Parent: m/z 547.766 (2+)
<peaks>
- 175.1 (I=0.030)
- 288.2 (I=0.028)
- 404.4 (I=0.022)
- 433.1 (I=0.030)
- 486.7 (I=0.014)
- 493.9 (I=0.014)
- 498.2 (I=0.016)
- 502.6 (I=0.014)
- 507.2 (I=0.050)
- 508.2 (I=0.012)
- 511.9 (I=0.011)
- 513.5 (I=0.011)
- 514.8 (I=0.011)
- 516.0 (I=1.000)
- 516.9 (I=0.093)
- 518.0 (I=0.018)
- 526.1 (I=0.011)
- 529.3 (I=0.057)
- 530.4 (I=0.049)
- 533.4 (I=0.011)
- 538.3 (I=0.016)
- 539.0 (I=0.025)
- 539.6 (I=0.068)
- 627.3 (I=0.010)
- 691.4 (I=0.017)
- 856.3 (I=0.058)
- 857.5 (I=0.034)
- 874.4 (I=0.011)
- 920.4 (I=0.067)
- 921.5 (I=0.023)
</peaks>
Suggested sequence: RM(+15.99)EEETKR
Estimated probability: 95%
Mods: oxidation on M2
Share of listed intensity explained: 6%
Backbone bonds with an ion: 3 of 7
Organism: Mus musculus
Observed mass: 1093.517 Da
Stretches of unproven order: R1-E3, T6-K7
Assignments: y1 = 175.1; y3 = 404.4; b3 = 433.1; p-H2O++ = 539.0

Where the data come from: The sample was obtained from Mus musculus. The study asks how persistent DNA damage in macrophages lacking the ERCC1-XPF repair endonuclease drives extracellular vesicle secretion and systemic metabolic changes. For proteomics, conditioned serum-free media from Ercc1-deficient (Er1F/-) and control (Er1F/+) bone marrow-derived macrophages were separated by SDS-PAGE. Each lane was cut into gel slices and analysed by label-free LC-MS/MS. Serum-free BMDM media (24 h) concentrated with Amicon filters, 10% SDS-PAGE, lane cut into 16 slices, in-gel trypsin digestion; nLC-ESI-MS/MS on LTQ-Orbitrap XL with Easy nLC, C18 Reprosil column, water-acetonitrile gradient. The digesting enzyme was trypsin. Fragment masses are of low resolution, good to about 0.5 m/z.